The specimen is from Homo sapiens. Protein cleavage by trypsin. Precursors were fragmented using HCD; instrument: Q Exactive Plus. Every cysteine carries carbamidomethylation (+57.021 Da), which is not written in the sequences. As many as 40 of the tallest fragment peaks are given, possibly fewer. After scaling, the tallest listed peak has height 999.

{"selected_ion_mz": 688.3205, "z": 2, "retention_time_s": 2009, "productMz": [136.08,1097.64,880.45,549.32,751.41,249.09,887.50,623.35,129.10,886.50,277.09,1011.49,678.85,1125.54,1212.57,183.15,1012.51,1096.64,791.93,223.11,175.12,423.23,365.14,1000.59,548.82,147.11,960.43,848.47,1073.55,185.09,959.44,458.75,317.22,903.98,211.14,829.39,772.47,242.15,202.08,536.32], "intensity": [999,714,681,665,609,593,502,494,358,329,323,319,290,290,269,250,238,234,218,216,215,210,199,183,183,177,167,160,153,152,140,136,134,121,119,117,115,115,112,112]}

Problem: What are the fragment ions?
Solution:
175.12 → y1
423.23 → y3
536.32 → y4
623.35 → y5
751.41 → y6
880.45 → y7
1011.49 → y8
1125.54 → y9
1212.57 → y10
365.14 → b3
223.11 → a2
136.08 → Y immonium

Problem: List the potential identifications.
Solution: YSNMEQSLFTR (confidence 0.99)

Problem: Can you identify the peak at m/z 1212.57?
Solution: That peak, m/z 1212.57, is y10: the last 10 residues (SNMEQSLFTR), charge 1+.

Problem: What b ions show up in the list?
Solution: b3.